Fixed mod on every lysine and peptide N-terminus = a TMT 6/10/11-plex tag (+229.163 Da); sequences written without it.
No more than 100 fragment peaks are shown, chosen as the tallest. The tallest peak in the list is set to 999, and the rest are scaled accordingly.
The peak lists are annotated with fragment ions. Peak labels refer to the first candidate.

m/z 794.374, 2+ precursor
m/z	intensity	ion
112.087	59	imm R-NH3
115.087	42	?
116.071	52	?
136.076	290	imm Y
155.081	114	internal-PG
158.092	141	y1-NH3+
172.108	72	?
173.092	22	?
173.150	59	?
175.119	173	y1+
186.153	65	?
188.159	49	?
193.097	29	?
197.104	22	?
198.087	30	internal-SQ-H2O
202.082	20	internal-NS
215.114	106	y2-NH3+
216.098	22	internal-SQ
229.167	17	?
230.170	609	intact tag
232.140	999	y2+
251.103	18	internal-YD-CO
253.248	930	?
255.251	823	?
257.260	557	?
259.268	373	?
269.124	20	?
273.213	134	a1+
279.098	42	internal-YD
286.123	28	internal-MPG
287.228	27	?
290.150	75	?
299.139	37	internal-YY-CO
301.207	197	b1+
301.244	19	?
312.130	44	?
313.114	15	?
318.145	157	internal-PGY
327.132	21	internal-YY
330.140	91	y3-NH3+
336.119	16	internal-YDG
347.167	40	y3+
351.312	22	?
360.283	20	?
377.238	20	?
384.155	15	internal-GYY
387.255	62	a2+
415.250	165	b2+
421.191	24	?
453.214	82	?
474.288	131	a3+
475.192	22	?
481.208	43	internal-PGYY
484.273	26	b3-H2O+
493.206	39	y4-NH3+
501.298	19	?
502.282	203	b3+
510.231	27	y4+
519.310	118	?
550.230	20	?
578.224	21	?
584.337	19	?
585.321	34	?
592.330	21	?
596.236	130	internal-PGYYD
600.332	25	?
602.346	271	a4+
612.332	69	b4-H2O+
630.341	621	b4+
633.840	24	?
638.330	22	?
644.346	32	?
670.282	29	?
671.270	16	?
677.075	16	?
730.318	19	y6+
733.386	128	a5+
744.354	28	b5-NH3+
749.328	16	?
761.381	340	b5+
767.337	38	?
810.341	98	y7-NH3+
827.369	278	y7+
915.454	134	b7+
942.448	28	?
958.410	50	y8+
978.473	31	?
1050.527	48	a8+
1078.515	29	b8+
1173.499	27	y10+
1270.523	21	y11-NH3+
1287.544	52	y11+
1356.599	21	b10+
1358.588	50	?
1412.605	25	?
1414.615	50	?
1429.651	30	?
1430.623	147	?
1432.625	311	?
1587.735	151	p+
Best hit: ANSQMPGYYDGR
P(correct): 99%
Monoisotopic mass: 1586.7350 Da
Share of listed intensity explained: 59%
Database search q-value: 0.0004
Neutral mass: 1586.733 Da
Residues whose order the peaks leave open: none

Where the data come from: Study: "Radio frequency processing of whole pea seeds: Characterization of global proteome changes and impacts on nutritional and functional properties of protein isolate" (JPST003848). The sample was taken from Lathyrus oleraceus subsp. oleraceus. Conditions of this sample: material: seed protein isolate. Digested with trypsin. Spectrometer: Q Exactive.